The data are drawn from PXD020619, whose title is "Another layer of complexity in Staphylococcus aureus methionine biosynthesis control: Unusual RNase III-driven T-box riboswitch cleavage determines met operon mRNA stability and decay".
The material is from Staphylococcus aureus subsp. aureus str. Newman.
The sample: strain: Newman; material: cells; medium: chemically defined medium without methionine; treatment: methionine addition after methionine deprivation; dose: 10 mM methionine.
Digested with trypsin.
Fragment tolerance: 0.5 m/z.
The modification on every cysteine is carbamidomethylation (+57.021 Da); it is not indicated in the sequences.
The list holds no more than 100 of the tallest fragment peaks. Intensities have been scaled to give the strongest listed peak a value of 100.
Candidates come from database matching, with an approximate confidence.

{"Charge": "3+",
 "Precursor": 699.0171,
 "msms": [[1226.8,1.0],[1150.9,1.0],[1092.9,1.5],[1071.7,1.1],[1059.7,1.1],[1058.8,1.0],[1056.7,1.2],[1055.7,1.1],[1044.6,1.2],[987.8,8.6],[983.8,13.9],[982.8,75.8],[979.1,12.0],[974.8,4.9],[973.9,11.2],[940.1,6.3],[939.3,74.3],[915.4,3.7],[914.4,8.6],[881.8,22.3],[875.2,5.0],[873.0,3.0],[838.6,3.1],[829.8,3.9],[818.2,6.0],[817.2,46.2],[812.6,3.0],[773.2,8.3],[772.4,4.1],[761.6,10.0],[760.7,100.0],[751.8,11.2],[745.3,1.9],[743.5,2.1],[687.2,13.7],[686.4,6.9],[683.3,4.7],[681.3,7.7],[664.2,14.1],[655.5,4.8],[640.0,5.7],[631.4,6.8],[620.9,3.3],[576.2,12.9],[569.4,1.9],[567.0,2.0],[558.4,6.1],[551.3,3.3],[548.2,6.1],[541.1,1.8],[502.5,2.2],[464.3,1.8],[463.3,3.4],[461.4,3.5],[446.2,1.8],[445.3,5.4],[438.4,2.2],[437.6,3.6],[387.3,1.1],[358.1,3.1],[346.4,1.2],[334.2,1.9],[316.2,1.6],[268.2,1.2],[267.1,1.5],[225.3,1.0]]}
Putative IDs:
1. MSDEILQQFEAVKDDKAK	almost certain, 99%
Theoretical neutral mass: 2094.0303 Da
Mass error: -0.4 ppm
Cleavages seen: 5 of 17
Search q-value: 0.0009
Neutral mass: 2094.029 Da
Order not shown by the fragments: S2-D3, E4-Q7, Q8-D14, K16-K18
Explained peaks: y4 = 461.4; y11++ = 640.0; y15++ = 881.8; y17++ = 982.8; b15++ = 875.2; y6-H2O = 686.4; y5 or b5 = 576.2; y6-NH3 or b12-H2O++ = 687.2; y13++ or b13++ = 760.7; b7 or y14++ = 817.2; b16++ or y16++ = 939.3; y17-NH3++ or y17-H2O++ = 973.9